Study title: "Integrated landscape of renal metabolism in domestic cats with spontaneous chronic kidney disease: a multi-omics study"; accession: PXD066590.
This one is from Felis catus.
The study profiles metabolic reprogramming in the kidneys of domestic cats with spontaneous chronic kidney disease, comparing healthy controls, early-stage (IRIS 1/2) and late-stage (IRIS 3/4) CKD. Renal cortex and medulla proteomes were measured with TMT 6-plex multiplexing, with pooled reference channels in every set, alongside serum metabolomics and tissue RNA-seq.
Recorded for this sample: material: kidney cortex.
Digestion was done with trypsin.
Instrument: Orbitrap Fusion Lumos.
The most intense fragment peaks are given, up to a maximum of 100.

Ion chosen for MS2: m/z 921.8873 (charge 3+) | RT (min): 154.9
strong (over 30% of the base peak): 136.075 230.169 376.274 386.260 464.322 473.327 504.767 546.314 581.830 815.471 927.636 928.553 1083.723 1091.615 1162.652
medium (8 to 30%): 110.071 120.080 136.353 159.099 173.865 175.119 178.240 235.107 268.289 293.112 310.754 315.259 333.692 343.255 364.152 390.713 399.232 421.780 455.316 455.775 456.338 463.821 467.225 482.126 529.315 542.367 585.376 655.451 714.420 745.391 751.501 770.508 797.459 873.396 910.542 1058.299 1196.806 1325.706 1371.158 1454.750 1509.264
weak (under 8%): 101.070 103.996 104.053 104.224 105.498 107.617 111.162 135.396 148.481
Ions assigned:
376.274: y1
473.327: y2
927.636: y4
464.322: y4^2
1083.723: y6
542.367: y6^2
1196.806: y7
655.451: y8^2
343.255: b1
456.338: b2
585.376: b3
714.420: b4
815.471: b5
928.553: b6
1091.615: b7
1162.652: b8
1325.706: b9
1454.750: b10
455.316: y2-18
797.459: b5-18
910.542: b6-18
315.259: a1
235.107: int(YA)
293.112: int(YE)
364.152: int(AYE)
136.075: immonium Y
230.169: whole tag
Match: (+229.16)-ILEETLYAYELLGVPK(+229.16)PK(+229.16)
Match probability: 99%
Chemical formula: C123[13C]12H218N23[15N]3O34
Calculated mass: 2762.6442 Da
Intensity explained: 66%
Cleavages seen: 15 of 17
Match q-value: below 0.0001
Source protein: Dihydroxyacetone phosphate acyltransferase (GNPAT, A0ABI7XL19)
Taxon: Felis catus
Precursor neutral mass: 2762.640 Da
Residues the ladder does not order: G13-V14, P15-K16